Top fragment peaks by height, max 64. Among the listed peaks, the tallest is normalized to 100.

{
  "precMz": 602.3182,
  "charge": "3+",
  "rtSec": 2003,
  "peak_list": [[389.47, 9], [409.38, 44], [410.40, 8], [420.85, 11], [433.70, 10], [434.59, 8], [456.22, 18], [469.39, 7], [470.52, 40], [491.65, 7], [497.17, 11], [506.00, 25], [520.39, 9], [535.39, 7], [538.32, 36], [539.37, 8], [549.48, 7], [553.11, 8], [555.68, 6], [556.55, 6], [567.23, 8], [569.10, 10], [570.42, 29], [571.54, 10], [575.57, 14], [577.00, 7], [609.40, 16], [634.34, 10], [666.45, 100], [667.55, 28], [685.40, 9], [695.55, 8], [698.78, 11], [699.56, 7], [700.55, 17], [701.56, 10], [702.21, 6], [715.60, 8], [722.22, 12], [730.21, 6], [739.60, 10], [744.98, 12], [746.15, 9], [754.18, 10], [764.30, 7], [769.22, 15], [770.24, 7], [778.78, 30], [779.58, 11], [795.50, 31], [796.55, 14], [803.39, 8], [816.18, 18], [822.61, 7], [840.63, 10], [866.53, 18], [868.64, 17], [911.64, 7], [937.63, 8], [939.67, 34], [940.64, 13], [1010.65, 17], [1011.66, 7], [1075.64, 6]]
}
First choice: VTVRPFPAAAEGAEPHR (almost certain)
PTMs: none
Chemical formula: C80H125N25O23
Explained intensity: 60%
Backbone bonds with an ion: 9 of 16
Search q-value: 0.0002
Measured neutral mass: 1803.933 Da
Stretches of unproven order: V1-F6, P7-A8, P15-H16
Interpreted peaks:
m/z 409.38: y3 +PHR
m/z 538.32: y4 +E
m/z 609.40: y5 +A
m/z 666.45: y6 +G
m/z 795.50: y7 +E
m/z 866.53: y8 +A
m/z 433.70: y8 2+
m/z 937.63: y9 +A
m/z 469.39: y9 2+
m/z 700.55: b6
m/z 868.64: b8 +PA
m/z 939.67: b9 +A
m/z 470.52: b9 2+
m/z 1010.65: b10 +A
m/z 506.00: b10 2+
m/z 570.42: b11 2+ +E
m/z 816.18: b16 2+
m/z 520.39: y4-H2O
m/z 410.40: y3 isotope
m/z 539.37: y4 isotope
m/z 667.55: y6 isotope
m/z 701.56: b6 isotope
m/z 796.55: y7 isotope
m/z 940.64: b9 isotope
m/z 1011.66: b10 isotope

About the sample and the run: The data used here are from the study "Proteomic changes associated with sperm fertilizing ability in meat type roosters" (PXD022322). Taxon: Gallus gallus. Sample details: material: spermatozoa. Enzyme: trypsin. Acquired on LTQ Orbitrap Velos. Fragments were measured at unit resolution, so match them within 0.5 m/z.